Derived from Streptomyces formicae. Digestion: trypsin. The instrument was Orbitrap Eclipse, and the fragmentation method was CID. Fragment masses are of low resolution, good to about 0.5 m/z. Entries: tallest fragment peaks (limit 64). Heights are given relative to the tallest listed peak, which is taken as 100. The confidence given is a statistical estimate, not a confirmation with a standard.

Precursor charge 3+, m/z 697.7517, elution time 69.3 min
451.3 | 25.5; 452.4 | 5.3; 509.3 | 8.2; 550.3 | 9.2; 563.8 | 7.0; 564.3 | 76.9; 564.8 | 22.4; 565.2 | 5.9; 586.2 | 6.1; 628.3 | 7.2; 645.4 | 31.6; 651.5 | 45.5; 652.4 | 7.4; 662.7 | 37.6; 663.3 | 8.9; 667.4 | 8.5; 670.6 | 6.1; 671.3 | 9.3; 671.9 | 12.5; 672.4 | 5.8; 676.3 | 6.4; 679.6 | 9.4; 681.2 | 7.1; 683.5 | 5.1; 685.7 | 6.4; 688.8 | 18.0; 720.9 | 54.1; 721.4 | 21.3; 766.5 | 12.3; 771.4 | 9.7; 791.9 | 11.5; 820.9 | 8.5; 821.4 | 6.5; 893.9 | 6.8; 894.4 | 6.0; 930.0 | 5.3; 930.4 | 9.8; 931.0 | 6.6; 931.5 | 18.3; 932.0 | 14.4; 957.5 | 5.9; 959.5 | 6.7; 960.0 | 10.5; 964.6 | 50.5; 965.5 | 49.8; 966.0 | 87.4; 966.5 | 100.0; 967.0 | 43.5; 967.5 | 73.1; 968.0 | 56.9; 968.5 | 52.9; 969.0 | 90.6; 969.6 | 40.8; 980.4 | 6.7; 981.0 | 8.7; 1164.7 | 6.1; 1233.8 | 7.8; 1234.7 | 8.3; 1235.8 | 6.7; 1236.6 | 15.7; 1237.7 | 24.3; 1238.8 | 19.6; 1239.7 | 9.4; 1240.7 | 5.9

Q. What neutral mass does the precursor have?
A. The expression (m/z − 1.00728) × 3 evaluates to 2090.233 Da.

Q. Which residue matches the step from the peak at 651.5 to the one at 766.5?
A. Delta = 115.0; match: aspartate (D) (residue mass 115.0).

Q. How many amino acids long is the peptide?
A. The peptide is 10 residues long.

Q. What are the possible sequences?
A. [TMTpro]-GFWK[TMTpro]PTDTVK[TMTpro]
Confidence: very high
Other contenders: none in contention

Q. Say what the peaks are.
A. y1 451.3, y1 M+1 452.4, b2 509.3, y2 550.3, b4 2+ 564.3, y3 651.5, y3 M+1 652.4, b6 2+ 663.3, a3 667.4, b7 2+ 720.9, y4 766.5, b8 2+ 771.4, y8 2+ 791.9, b9 2+ 820.9, y6 964.6

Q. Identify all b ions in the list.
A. b2, b4, b6, b7, b8 and b9.

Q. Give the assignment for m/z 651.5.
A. Ion y3 is the peak at m/z 651.5: the last 3 residues (TVK), charge 1+.